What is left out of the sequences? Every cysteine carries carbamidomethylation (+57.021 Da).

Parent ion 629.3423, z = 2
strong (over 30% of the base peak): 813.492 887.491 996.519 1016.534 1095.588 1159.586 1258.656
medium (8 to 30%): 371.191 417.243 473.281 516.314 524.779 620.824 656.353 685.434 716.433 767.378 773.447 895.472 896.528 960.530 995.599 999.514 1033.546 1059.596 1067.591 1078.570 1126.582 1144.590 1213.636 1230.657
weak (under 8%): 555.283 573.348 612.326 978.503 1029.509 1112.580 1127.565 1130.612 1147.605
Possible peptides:
1. IQENGSLVEIR, 99%
Modified residues: none
Termini: one end was not made by the enzyme
Residues whose order the peaks leave open: S6-L7, E9-R11
Peak identities: b3 371.191 | y3 417.243 | y4 516.314 | parent-NH3^2+ 620.824 | y6 716.433 | y7 773.447 | y8 887.491 | y9-NH3 999.514 | y9 1016.534 | y10-H2O 1126.582 | y10-NH3 1127.565 | y10 1144.590

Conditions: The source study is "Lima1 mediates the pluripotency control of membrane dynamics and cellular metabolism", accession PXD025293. The sample was obtained from Mus musculus. Proteolytic enzyme: trypsin. Mass spectrometer: timsTOF Pro. Multiply charged fragments may be listed at their singly charged m/z, since the data were charge-deconvoluted.